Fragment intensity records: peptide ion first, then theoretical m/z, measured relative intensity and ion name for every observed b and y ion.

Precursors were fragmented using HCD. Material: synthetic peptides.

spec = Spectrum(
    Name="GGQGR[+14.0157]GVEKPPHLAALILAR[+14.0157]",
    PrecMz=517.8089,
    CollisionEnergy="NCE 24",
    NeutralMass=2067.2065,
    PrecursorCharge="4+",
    mz=[115.05,189.13,243.11,243.67,260.17,300.22,313.67,335.73,373.26,378.19,405.55,427.79,443.25,466.92,486.34,490.60,528.30,565.99,593.38,599.42,603.69,607.82,609.38,652.06,657.42,670.46,699.88,721.95,735.40,741.50,755.38,791.94,848.49,854.58],
    intensity=[10,20,20,30,110,20,20,20,430,30,340,70,550,870,400,1000,460,110,200,280,20,770,240,190,60,480,20,70,310,400,80,420,130,30],
    annotation=["b2+","y1+","b3+","y4++","y2+","y5++","b7++","y6++","y3+","b8++","b12+++","y8++","b13+++","b14+++","y4+","b15+++","b16+++","b17+++","y11++","y5+","b18+++","b12++","y17+++","y18+++","y12++","y6+","b14++","y13++","b15++","y7+","b8+","b16++","b17++","y8+"]
)

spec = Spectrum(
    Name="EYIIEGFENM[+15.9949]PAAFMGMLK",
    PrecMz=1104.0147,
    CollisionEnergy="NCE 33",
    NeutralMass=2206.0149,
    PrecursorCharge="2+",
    mz=[147.11,260.20,293.11,406.20,448.26,519.28,579.30,726.37,797.40,852.41,868.44,965.49,1112.53,1226.57,1355.62,1559.71],
    intensity=[120,160,950,500,250,60,220,330,190,50,50,1000,140,140,150,150],
    annotation=["y1+","y2+","b2+","b3+","y4+","b4+","y5+","y6+","y7+","b7+","y8+","y9+","y10+","y11+","y12+","y14+"]
)

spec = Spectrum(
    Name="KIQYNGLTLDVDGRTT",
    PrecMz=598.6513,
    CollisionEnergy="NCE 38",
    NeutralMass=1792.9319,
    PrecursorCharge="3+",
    mz=[120.07,221.11,242.19,352.69,370.24,377.21,434.24,459.76,533.31,549.26,631.32,647.35,648.33,704.37,763.36,817.46,876.44,918.50,977.49,1146.62,1147.60],
    intensity=[140,30,30,10,90,20,620,20,50,1000,30,10,550,60,480,50,100,20,30,10,50],
    annotation=["y1+","y2+","b2+","b6++","b3+","y3+","y4+","b8++","b4+","y5+","y12++","b5+","y6+","b6+","y7+","b7+","y8+","b8+","y9+","b10+","y11+"]
)

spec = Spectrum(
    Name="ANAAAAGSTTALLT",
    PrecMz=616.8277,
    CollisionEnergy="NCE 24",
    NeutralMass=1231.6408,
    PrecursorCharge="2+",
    mz=[120.07,186.09,233.15,257.12,328.16,399.20,470.24,763.42,834.46,887.42,1000.51,1113.59],
    intensity=[588,353,765,529,471,353,294,118,118,647,1000,118],
    annotation=["y1+","b2+","y2+","b3+","b4+","b5+","b6+","y8+","y9+","b11+","b12+","b13+"]
)

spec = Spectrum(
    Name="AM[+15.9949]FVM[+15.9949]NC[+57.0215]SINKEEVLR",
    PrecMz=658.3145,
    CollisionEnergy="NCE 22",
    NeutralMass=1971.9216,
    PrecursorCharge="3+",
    mz=[219.08,366.15,465.22,681.35,754.86,804.40,877.93],
    intensity=[343,86,29,86,286,286,1000],
    annotation=["b2+","b3+","b4+","y11++","y12++","y13++","y14++"]
)

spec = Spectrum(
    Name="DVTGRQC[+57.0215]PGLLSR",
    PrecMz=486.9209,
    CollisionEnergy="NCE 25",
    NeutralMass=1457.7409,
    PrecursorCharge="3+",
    mz=[215.10,262.15,316.15,321.70,375.24,409.18,488.32,545.34,572.31,622.83,642.39,817.36],
    intensity=[120,10,20,70,60,20,30,40,160,1000,110,20],
    annotation=["b2+","y2+","b3+","y6++","y3+","b7++","y4+","y5+","y10++","y11++","y6+","b7+"]
)

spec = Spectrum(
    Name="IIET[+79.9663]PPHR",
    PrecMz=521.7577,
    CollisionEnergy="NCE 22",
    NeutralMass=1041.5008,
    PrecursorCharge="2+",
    mz=[175.12,227.18,356.22,408.67,409.23,465.22,506.28,537.23,687.30,816.34,868.40,929.42],
    intensity=[120,370,90,120,50,300,520,90,150,1000,70,100],
    annotation=["y1+","b2+","b3+","y6++","y3+","y7++","y4+","b4+","y5+","y6+","b7+","y7+"]
)

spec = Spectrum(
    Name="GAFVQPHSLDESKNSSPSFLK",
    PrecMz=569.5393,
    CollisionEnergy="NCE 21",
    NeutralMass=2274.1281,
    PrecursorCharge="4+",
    mz=[129.07,276.13,375.20,503.26,547.80,559.28,591.35,591.63,612.32,634.32,667.34,716.36,769.89,879.46,886.94,950.97],
    intensity=[100,90,70,20,40,20,20,230,20,180,480,1000,20,20,200,20],
    annotation=["b2+","b3+","b4+","b5+","y10++","y15+++","y5+","y16+++","y11++","y17+++","y18+++","y19+++","y14++","y8+","y16++","y17++"]
)